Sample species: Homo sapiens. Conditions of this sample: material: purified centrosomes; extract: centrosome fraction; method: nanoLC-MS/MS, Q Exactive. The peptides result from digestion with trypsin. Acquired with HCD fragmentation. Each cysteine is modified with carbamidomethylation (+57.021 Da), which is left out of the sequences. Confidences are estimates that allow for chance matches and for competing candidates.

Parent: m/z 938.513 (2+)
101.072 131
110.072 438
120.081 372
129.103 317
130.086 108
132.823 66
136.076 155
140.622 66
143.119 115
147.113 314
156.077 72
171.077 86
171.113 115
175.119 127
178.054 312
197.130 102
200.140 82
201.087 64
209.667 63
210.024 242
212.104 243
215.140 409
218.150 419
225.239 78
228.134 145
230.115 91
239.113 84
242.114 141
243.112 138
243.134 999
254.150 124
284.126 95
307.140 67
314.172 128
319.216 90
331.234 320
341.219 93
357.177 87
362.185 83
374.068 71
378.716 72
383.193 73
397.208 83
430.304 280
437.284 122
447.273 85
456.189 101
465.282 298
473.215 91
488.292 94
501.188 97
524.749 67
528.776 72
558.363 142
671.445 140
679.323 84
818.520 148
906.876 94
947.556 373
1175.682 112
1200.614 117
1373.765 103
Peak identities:
* 147.113 = y1
* 218.150 = y2
* 331.234 = y3
* 430.304 = y4
* 558.363 = y5
* 671.445 = y6
* 818.520 = y7
* 947.556 = y8
* 1373.765 = y12
* 243.134 = b2
* 314.172 = b3
* 129.103 = y1-H2O
* 130.086 = y1-NH3
* 200.140 = y2-H2O
* 465.282 = y8-H2O++
* 397.208 = b4-H2O
* 215.140 = a2
* 201.087 = internal EA
* 228.134 = internal NI
* 243.112 = internal QN
* 341.219 = internal LQV
* 357.177 = internal NIE
* 101.072 = imm. Q
* 120.081 = imm. F
Ranked matches: {"LEATSAQNIEFLQVIAK via the M+1 peak": "85%", "LEATSAQN(deam)IEFLQVIAK": "5%"}
Mods: none
Theoretical neutral mass: 1874.0149 Da
Backbone bonds with an ion: 11 of 16
Protein match: Outer dense fiber protein 2 (ODF2, Q5BJF6)
Organism: Homo sapiens
Precursor neutral mass: 1875.011 Da (M+1 peak)